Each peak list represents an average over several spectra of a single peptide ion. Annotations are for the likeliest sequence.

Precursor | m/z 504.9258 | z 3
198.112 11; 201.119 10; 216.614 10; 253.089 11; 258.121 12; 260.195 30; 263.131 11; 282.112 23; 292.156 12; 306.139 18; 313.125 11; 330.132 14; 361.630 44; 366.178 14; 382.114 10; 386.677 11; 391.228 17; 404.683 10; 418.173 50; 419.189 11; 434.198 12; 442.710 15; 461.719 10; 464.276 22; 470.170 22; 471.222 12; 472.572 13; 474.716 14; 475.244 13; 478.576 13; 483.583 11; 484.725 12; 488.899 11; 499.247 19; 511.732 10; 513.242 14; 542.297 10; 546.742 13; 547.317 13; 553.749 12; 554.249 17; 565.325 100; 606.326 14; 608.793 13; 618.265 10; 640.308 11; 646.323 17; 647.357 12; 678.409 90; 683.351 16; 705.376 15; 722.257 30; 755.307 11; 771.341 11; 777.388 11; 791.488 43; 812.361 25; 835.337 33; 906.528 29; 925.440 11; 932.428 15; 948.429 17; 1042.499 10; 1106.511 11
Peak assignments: y2 = 260.195, y4 = 464.276, y5 = 565.325, y6 = 678.409, y7 = 791.488, y8 = 906.528, y12++ = 683.351, b4 = 470.170, b6 = 722.257, b6++ = 361.630, b7 = 835.337, b7++ = 418.173, b8 = 948.429, b8++ = 474.716, b10 = 1106.511, b10++ = 553.749, y5-H2O = 547.317, y11-NH3++ = 606.326, b7-CH4SO = 771.341, b10-CH4SO = 1042.499, b11-H2O++ = 618.265, precursor-CH4SO+++ = 483.583, precursor-NH3+++ = 499.247, internal HD = 253.089, internal TGF = 306.139
Best match: M[Oxidation]HANHDLITGFLK
Probability correct: 0.99
Also possible: nothing close
Mods: oxidation on M1; Chemical formula: C67H105N19O19S; Share of listed intensity explained: 58%

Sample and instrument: Sample species: Zea mays. Fragmentation | CID.